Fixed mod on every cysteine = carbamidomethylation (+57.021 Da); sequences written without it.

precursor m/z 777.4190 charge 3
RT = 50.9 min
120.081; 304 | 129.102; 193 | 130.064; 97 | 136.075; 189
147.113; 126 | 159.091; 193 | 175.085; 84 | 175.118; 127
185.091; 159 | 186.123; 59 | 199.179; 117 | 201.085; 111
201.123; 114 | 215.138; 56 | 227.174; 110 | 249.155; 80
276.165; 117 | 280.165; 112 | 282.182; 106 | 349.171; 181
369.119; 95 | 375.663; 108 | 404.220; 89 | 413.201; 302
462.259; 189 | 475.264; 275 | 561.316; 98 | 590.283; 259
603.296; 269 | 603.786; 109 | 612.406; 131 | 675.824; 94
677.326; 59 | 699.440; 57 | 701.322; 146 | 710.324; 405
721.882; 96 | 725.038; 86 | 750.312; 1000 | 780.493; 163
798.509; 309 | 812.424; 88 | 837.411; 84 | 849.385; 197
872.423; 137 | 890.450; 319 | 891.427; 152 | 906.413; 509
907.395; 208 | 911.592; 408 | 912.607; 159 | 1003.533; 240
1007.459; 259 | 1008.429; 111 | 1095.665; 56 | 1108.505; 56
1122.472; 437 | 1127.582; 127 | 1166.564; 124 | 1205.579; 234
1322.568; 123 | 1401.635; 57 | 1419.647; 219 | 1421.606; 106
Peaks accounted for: 175.118 -> y1; 185.091 -> int PS; 186.123 -> b2; 199.179 -> int II-CO; 201.123 -> int VT; 215.138 -> int TI; 227.174 -> int II; 276.165 -> y2; 375.663 -> y6++; 404.220 -> y3; 413.201 -> int PSID; 475.264 -> y4; 590.283 -> y5; 612.406 -> b6; 699.440 -> b7; 701.322 -> y13-H2O++; 710.324 -> y13++; 750.312 -> y6; 780.493 -> b8-H2O; 798.509 -> b8; 849.385 -> y7; 906.413 -> y8; 911.592 -> b9; 1007.459 -> y9; 1095.665 -> b11; 1122.472 -> y10; 1401.635 -> y13-H2O; 1419.647 -> y13
Putative peptide: GKVTIISVIPSIDTGVCDAQTR [99%]
Calculated mass: 2329.2311 Da
Error: +1.7 ppm
Matched intensity: 55%
Cleavages seen: 16 of 21
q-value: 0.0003
Protein: Thiol peroxidase (tpx, P80864)
Organism: Bacillus subtilis

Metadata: Sampled organism(s): Bacillus subtilis. The study compares the proteome of Bacillus subtilis grown in two biofilm modes, pellicle biofilm and swarming, and the bacterial response to cerium oxide and SiO2 nanoparticles at high and low concentrations in each mode. Shotgun proteomics was used to find differences linked to growth mode, such as sporulation, and to nanoparticle exposure, such as iron homeostasis. The sample: strain: NCIB3610. Protease: trypsin. The data come from Q Exactive.